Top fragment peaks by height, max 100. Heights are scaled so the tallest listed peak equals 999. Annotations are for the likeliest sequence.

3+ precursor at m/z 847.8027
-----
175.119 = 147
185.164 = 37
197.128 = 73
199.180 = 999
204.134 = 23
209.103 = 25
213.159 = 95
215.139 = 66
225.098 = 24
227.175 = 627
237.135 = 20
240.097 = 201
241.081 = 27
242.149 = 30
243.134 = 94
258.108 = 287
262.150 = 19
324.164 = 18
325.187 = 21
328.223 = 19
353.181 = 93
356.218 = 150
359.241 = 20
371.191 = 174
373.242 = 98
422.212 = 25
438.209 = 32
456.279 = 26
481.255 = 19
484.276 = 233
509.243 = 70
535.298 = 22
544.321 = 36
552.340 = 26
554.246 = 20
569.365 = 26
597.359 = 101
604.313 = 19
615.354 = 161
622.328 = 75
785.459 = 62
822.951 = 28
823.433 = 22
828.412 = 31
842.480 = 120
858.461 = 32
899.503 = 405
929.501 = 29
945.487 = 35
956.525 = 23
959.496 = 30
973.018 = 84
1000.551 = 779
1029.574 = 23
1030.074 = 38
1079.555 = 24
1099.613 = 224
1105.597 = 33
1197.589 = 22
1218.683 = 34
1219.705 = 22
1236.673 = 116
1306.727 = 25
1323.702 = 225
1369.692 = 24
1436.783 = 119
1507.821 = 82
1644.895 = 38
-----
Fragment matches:
175.12 y1
199.18 a2
209.10 internal-HA
215.14 internal-IE-CO
225.10 internal-SH
227.18 b2
237.14 internal-VH
240.10 internal-EQ-H2O
242.15 internal-QL
243.13 internal-IE
258.11 internal-EQ
324.16 internal-SHV
328.22 a3
353.18 internal-IEQ-H2O
356.22 b3
359.24 y3
371.19 internal-IEQ
456.28 a4
484.28 b4
544.32 y5
569.37 a5
597.36 b5
615.35 y6
785.46 y8
822.95 y17²⁺
842.48 y9
899.50 y10
929.50 y20²⁺
973.02 y21²⁺
1000.55 y11
1029.57 y22²⁺
1030.07 y22²⁺+i
1099.61 y12
1105.60 b11
1218.68 b12
1236.67 y13
1323.70 y14
1436.78 y15
1507.82 y16
1644.90 y17
Candidate: LIEQLSGGVHALSHVTGGGIAANLAR, probability 99%
Elemental formula: C110H185N35O34
Mass error: +1.6 ppm
Intensity explained: 86%
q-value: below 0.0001
Stretches of unproven order: G7-V9, G19-I20, A22-N23, L24-A25

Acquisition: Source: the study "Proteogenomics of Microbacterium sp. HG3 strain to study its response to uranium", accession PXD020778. Organism: Microbacterium sp. Recorded for this sample: strain: HG3. Proteolysis was carried out with trypsin. The instrument in this experiment was Q Exactive HF.